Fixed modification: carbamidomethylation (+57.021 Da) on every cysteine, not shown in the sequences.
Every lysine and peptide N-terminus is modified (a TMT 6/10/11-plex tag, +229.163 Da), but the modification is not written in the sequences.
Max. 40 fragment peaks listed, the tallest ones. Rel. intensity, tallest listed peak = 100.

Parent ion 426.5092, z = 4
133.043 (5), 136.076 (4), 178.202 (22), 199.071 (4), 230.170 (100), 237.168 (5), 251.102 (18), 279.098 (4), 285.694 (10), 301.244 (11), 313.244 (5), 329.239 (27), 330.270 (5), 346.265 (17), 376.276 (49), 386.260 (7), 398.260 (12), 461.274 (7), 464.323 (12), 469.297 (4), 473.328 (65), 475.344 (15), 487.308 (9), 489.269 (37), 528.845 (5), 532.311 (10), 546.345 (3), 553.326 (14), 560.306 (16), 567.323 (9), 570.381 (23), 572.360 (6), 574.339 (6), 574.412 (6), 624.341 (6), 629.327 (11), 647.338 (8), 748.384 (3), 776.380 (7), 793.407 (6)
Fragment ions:
y1	376.276
y2	473.328
y2++	237.168
y3	570.381
y3++	285.694
y4++	464.323
y5++	528.845
y6++	572.360
b1	329.239
b2	489.269
b3	560.306
b4	647.338
b5	776.380
b6++	567.323
b4-H2O	629.327
a1	301.244
a2	461.274
a3	532.311
a5	748.384
EK-H2O internal	469.297
EK internal	487.308
SEK internal	574.339
imm. C(cam)	133.043
tag ion	230.170
Likeliest peptide: VCASEKPPK
Confidence: almost certain
Mods: only the fixed ones | Formula: C67[13C]12H134N15[15N]3O20S | Mass error: +1.2 ppm | Matched intensity: 75% | Bonds covered: 8 of 8 | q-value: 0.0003 | Protein: Ubiquitin carboxyl-terminal hydrolase 5 (Usp5, P56399) | Organism: Mus musculus | Observed mass: 1702.008 Da

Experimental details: The biological material was derived from Mus musculus. Protease for the digest: trypsin. MS/MS on Orbitrap Fusion Lumos, fragmentation by HCD.